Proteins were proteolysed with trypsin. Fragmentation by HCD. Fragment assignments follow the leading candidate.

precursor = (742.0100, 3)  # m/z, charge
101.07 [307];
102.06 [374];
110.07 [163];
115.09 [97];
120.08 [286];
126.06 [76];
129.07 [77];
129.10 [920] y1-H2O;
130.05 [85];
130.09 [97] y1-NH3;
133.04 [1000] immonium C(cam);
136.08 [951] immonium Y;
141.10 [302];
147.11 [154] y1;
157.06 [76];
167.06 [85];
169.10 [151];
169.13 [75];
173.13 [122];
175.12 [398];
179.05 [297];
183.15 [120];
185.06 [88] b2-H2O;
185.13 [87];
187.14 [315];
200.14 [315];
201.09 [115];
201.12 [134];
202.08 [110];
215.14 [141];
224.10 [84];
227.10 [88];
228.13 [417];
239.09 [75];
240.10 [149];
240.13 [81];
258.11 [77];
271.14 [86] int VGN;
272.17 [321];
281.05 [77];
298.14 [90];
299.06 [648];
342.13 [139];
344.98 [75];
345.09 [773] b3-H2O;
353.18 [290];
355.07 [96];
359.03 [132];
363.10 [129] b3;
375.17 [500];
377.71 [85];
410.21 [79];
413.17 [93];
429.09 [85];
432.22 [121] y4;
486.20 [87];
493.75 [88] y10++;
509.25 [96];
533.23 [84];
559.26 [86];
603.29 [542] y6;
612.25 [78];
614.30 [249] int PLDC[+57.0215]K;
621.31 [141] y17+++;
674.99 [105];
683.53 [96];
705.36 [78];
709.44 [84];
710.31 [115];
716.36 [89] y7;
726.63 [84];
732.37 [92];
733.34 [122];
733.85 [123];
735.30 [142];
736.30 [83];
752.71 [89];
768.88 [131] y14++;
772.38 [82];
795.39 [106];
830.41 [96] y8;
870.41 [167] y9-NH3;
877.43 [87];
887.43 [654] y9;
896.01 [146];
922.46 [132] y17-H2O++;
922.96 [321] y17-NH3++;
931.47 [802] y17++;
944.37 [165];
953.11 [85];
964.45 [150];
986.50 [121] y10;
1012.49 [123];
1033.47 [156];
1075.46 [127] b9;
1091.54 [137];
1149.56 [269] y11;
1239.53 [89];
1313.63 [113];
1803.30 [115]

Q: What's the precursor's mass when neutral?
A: 2223.008 Da; that is (m/z − 1.00728) times 3.

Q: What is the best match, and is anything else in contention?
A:
* DSC[+57.0215]PLDC[+57.0215]KVYVGNLGNNGNK, 0.99